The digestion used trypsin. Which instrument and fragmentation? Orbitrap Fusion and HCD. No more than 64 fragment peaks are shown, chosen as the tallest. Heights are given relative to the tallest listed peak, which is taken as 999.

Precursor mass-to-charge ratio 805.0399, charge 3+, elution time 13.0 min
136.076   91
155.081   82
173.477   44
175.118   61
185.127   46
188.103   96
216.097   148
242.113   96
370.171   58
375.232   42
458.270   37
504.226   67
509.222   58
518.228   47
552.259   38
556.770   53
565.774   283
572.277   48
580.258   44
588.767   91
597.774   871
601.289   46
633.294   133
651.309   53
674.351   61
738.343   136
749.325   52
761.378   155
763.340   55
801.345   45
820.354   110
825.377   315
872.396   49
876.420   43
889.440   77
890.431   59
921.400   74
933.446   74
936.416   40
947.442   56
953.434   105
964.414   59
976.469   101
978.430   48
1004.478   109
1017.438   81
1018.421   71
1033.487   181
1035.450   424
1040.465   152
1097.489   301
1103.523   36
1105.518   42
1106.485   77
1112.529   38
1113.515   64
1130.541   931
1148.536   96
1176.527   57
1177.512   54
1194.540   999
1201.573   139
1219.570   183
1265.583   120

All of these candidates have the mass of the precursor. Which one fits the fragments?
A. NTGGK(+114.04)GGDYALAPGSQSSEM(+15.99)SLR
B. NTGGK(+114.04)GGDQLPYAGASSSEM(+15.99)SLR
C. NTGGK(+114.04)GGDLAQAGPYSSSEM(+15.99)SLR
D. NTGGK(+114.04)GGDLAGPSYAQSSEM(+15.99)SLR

(A)
Totals of matched b and y ions: 20 for A, 9 for B, 9 for C and 9 for D.

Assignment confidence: almost certain
Fragment matches:
136.076  imm. Y
155.081  int. PG
175.118  y1
185.127  int. AL
188.103  a2
216.097  b2
242.113  int. PGS
370.171  int. PGSQ
375.232  y3
458.270  y4-CH4SO
509.222  b10-H2O++
518.228  b10++
565.774  y11-CH4SO++
572.277  b5
588.767  y11-H2O++
597.774  y11++
601.289  b12-H2O++
633.294  y12++
651.309  y5
674.351  y6-CH4SO
738.343  y6
761.378  y7-CH4SO
801.345  b8
825.377  y7
889.440  y8-CH4SO
936.416  y8-NH3
953.434  y8
964.414  b9
976.469  y9-CH4SO
1017.438  b10-H2O
1018.421  b10-NH3
1033.487  y19-H2O++
1035.450  b10
1040.465  y9
1097.489  y10
1130.541  y11-CH4SO
1148.536  b11
1176.527  y11-H2O
1177.512  y11-NH3
1194.540  y11
1201.573  y12-CH4SO
1219.570  b12
1265.583  y12